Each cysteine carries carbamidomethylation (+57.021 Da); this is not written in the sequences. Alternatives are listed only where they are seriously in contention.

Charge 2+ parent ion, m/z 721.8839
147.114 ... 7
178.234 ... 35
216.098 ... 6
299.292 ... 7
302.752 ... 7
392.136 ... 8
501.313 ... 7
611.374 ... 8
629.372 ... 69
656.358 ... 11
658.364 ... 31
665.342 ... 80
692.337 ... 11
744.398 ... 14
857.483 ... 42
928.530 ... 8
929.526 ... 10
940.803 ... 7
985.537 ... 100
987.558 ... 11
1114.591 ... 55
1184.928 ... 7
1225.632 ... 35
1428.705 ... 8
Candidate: ISQEGAIDQRPTK
Est. probability: 0.99
Modified residues: none
Calculated monoisotopic mass: 1441.7525 Da
Mass error: +0.5 ppm
Backbone bonds with an ion: 9 of 12
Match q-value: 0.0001
Protein's organism: Trichoplusia ni
Residues whose order the peaks leave open: S2-Q3, R10-T12
Explained peaks: 147.11 is y1, 501.31 is y4, 629.37 is y5, 744.40 is y6, 857.48 is y7, 928.53 is y8, 985.54 is y9, 1114.59 is y10, 665.34 is y12++, 1225.63 is y11-NH3, 216.10 is int(SQ)

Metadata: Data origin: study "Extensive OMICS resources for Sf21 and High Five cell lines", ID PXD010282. Species in the dataset: Spodoptera frugiperda and Trichoplusia ni. Sample conditions: strain: High Five; material: cells; extract: tryptic peptides, high pH reversed-phase prefractionated; method: MaxQuant Andromeda peak list, HCD FTMS. Digestion: trypsin. Note that fragments of known charge are reported as if singly charged.